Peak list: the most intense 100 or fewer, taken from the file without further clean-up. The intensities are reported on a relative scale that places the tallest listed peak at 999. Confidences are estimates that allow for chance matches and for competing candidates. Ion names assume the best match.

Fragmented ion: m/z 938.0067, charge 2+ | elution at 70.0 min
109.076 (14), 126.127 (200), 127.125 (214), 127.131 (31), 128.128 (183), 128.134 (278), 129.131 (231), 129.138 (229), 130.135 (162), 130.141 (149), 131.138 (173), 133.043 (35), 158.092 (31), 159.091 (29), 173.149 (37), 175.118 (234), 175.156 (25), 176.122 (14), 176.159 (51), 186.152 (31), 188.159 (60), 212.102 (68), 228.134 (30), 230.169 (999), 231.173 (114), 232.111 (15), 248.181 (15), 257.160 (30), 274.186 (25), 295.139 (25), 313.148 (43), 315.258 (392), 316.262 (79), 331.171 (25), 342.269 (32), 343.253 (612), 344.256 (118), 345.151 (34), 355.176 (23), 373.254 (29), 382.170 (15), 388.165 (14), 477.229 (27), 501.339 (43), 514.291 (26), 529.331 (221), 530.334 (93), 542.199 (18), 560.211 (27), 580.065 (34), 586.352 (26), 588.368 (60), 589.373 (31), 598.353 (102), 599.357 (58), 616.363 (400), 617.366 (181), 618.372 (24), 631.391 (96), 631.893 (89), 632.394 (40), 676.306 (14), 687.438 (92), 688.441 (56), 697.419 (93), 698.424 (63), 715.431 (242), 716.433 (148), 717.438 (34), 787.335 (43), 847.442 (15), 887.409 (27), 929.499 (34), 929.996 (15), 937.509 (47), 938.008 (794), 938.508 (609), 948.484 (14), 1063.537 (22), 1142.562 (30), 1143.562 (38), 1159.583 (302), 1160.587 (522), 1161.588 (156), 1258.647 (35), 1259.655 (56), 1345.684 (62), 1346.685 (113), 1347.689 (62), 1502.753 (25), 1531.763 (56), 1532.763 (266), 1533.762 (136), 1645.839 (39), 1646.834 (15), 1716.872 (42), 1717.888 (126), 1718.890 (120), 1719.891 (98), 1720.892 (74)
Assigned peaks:
  230.169 tag ion
  938.008 p++ iso1
  343.253 b1
  938.508 p++ iso2
  1160.587 y10 iso1
  616.363 b3
  315.258 a1
  1159.583 y10
  128.134 reporter ion
  1532.763 y13 iso1
  715.431 b4
  175.118 y1
  129.131 reporter ion
  129.138 reporter ion
  529.331 b2
  127.125 reporter ion
  126.127 reporter ion
  128.128 reporter ion
  617.366 b3 iso1
  131.138 reporter ion
  130.135 reporter ion
  1161.588 y10 iso2
  130.141 reporter ion
  716.433 b4 iso1
  1533.762 y13 iso2
  344.256 b1 iso1
  231.173 tag ion iso1
  1346.685 y12 iso1
  598.353 b3-H2O
  697.419 b4-H2O
  530.334 b2 iso1
  687.438 a4
  316.262 a1 iso1
  212.102 internal PN
  698.424 b4-H2O iso1
  1345.684 y12
  1347.689 y12 iso2
  588.368 a3
  599.357 b3-H2O iso1
  1531.763 y13
  688.441 a4 iso1
  1259.655 y11 iso1
  937.509 p++
  501.339 a2
  313.148 internal PNT
  1143.562 y10-NH3 iso1
  1258.647 y11
  133.043 imm. C(cam)
  717.438 b4 iso2
  589.373 a3 iso1
  127.131 reporter ion
  158.092 y1-NH3
  228.134 internal VQ
  257.160 y2-NH3
  1142.562 y10-NH3
  159.091 imm. W
  373.254 y3
  560.211 internal PNTSC(+57.02)
  295.139 internal PNT-H2O
  274.186 y2
  618.372 b3 iso2
  847.442 y7
  948.484 y8
  176.122 y1 iso1
  388.165 internal C(+57.02)VQ
Match: (+229.16)-IWSVPNTSC(+57.02)VQVVR via the M+1 peak [90%]
PTMs: a TMT 6/10/11-plex tag on the N-terminus and carbamidomethylation on C9
Chemical formula: C80[13C]4H137N22[15N]O23S
Calculated mass: 1873.0083 Da
Bonds covered: 9 of 13
Protein: Pre-mRNA-processing factor 19 (Prpf19, Q99KP6)
Residues: 290-303
Protein's organism: Mus musculus

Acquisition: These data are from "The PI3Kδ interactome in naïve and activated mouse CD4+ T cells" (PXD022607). The sample comes from Mus musculus. Conditions of this sample: material: CD4+ T cell blasts; extract: streptavidin affinity purification; mixed: p110δ-AviTag vs control pull-down, unstimulated vs TCR-stimulated. Digest: trypsin. The instrument was Q Exactive Plus, and the fragmentation method was HCD.